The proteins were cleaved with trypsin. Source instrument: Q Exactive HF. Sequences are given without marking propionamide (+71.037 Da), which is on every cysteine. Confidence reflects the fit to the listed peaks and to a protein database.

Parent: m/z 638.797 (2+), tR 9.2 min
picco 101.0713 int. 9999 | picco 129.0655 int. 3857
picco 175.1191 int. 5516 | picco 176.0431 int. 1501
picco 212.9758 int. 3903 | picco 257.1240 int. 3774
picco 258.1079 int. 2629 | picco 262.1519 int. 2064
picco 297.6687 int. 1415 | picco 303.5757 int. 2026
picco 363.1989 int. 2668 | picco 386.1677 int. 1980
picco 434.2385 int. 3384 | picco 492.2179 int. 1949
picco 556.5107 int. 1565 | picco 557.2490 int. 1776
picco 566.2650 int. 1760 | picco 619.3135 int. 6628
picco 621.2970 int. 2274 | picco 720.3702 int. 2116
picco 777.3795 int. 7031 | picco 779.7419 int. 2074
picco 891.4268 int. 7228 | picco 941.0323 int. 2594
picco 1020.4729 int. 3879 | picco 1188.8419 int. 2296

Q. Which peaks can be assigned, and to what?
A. 101.07 (a2) | 129.07 (b2) | 175.12 (y1) | 257.12 (b3) | 258.11 (internal-QE) | 262.15 (y2) | 363.20 (y3) | 386.17 (b4) | 434.24 (y4) | 566.27 (y11-NH3²⁺) | 619.31 (y6) | 720.37 (y7) | 777.38 (y8) | 891.43 (y9) | 1020.47 (y10)

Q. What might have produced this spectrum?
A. GAQENGTGQATSR
Match confidence: 99%

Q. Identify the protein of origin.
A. CD34 molecule (CD34, A0A3Q1LL53), residues 356 to 368.